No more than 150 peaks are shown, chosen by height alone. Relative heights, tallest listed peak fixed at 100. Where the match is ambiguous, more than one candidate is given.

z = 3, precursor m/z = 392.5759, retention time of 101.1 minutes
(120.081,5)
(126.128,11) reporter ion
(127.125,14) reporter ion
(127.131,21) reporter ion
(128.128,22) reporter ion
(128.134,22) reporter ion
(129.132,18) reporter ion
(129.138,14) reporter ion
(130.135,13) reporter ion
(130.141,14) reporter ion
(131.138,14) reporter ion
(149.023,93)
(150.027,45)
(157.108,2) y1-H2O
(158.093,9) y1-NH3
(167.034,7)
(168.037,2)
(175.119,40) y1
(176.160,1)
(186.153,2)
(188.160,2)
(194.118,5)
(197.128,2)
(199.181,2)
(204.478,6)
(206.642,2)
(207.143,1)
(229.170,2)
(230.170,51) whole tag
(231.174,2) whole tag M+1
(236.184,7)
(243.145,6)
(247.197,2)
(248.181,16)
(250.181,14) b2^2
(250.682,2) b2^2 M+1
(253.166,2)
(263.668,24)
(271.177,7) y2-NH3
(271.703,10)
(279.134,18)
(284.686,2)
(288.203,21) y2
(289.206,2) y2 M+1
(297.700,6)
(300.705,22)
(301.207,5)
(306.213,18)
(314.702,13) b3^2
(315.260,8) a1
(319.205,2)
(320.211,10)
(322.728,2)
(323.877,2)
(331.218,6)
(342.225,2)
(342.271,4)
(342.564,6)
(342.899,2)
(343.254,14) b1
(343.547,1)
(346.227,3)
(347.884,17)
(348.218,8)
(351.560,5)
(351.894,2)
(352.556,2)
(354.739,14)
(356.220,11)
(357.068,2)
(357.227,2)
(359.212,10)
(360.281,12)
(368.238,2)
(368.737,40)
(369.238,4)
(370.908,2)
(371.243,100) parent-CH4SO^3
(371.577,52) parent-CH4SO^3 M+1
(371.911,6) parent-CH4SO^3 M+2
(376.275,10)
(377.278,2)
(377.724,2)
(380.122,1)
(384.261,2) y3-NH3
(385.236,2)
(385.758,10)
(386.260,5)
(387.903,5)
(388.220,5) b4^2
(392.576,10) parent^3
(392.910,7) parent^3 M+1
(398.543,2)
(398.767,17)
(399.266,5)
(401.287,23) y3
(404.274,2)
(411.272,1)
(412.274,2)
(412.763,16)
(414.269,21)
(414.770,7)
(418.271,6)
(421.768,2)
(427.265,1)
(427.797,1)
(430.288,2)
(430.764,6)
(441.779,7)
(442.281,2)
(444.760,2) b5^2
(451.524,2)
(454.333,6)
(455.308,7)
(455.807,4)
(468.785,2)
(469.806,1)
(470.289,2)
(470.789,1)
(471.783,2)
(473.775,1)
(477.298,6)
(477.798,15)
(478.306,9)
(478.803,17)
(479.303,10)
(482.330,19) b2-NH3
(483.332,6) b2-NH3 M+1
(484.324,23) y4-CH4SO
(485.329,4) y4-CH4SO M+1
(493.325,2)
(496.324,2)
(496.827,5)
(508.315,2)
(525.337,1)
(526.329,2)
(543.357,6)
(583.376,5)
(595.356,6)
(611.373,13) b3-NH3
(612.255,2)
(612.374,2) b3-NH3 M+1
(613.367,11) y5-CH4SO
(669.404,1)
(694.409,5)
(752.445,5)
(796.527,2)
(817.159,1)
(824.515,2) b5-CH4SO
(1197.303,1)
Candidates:
  [TMT6plex]-LREM[Oxidation]LIR | 0.99
Monoisotopic mass: 1174.7059 Da
Matched intensity: 45%
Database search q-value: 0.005
Observed mass: 1174.706 Da

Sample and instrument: The sample derives from Homo sapiens. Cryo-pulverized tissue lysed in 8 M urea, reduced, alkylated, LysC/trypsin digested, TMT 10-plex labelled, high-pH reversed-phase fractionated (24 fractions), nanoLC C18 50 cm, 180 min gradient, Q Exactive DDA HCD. The sample: material: lung tissue; clinical group: never-smoker lung adenocarcinoma without EGFR or ALK alteration; extract: tryptic peptides, high-pH reversed-phase fraction, global proteome; fraction: 24. Digestion: trypsin. Instrument: Q Exactive, HCD.